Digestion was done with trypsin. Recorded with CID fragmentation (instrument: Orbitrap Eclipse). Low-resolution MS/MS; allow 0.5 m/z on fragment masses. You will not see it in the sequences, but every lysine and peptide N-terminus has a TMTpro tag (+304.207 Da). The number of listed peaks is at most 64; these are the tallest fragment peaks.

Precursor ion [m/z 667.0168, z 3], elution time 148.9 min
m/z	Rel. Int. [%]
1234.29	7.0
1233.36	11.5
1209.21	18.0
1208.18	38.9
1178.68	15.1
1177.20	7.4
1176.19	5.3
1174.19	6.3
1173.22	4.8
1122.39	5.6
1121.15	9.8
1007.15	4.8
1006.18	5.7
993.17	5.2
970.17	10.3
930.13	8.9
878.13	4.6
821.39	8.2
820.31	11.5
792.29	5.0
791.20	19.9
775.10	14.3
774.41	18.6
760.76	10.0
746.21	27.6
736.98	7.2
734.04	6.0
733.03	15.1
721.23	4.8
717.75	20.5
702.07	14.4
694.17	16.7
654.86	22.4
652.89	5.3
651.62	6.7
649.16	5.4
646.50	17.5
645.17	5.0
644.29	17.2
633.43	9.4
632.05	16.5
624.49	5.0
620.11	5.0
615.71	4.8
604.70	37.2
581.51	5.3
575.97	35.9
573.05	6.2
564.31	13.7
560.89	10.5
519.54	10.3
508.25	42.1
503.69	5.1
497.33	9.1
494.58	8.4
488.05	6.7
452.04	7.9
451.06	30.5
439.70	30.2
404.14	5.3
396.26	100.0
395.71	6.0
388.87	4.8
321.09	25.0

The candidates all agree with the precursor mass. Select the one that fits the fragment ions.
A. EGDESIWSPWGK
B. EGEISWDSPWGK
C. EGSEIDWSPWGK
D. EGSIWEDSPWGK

Choice B, EGEISWDSPWGK. Matched fragment ions of the b and y series: 10 for A, 16 for B, 11 for C and 14 for D.

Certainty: 99%
Interpreted peaks:
| m/z | ion |
|---|---|
| 396.26 | y4++ |
| 439.70 | y5++ |
| 451.06 | y1 |
| 452.04 | y1 iso1 |
| 488.05 | y6-H2O++ |
| 494.58 | b6-H2O++ |
| 497.33 | y6++ |
| 503.69 | b6++ |
| 508.25 | y2 |
| 560.89 | b7++ |
| 604.70 | b8++ |
| 620.11 | b3 |
| 633.43 | y8++ |
| 644.29 | b9-H2O++ |
| 694.17 | y3 |
| 733.03 | b4 |
| 734.04 | b4 iso1 |
| 791.20 | y4 |
| 792.29 | y4 iso1 |
| 820.31 | b5 |
| 878.13 | y5 |
| 993.17 | y6 |
| 1006.18 | b6 |
| 1121.15 | b7 |
| 1208.18 | b8 |
| 1209.21 | b8 iso1 |